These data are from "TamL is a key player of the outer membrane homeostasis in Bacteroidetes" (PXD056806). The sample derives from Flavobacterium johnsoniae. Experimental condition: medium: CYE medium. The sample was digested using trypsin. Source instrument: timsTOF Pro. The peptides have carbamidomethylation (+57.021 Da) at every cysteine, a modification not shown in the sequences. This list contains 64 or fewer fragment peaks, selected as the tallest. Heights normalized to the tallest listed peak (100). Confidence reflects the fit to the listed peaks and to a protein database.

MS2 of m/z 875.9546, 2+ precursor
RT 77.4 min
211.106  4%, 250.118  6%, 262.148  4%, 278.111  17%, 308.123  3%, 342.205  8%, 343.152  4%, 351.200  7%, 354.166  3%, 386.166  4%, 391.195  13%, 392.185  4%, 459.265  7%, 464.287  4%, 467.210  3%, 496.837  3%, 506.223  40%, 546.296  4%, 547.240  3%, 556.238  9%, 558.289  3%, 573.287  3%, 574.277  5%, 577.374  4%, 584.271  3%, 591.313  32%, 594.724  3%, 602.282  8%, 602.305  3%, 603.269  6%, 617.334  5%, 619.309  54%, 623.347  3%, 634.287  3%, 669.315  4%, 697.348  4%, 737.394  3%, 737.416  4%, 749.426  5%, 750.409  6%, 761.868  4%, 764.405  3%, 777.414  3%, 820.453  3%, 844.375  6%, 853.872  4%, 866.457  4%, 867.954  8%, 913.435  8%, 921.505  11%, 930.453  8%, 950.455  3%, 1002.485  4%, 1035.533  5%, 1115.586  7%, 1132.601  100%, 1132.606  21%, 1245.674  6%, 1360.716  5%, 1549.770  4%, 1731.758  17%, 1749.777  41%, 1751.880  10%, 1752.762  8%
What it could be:
1. YNLDLPNTAGDILFGK (0.99)
Chemical formula: C80H123N19O25
Mass error: +0.5 ppm
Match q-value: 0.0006
Source protein: Transporter (SAMN05444388_102590, A0A1M5JLB0)
Precursor neutral mass: 1749.895 Da
Termini: one end was not made by the enzyme
Ion assignments: a2 (250.118) | b2 (278.111) | y3 (351.200) | b3 (391.195) | y4 (464.287) | b4 (506.223) | internal PNTAGD (556.238) | y11-17^2 (558.289) | y5 (577.374) | a5 (591.313) | b5-17 (602.282) | b5 (619.309) | y12^2 (623.347) | y14^2 (737.394) | y7 (749.426) | y8 (820.453) | b8-18 (913.435) | y9 (921.505) | b9 (1002.485) | y10 (1035.533) | y11-17 (1115.586) | y11 (1132.601) | y12 (1245.674) | y13 (1360.716)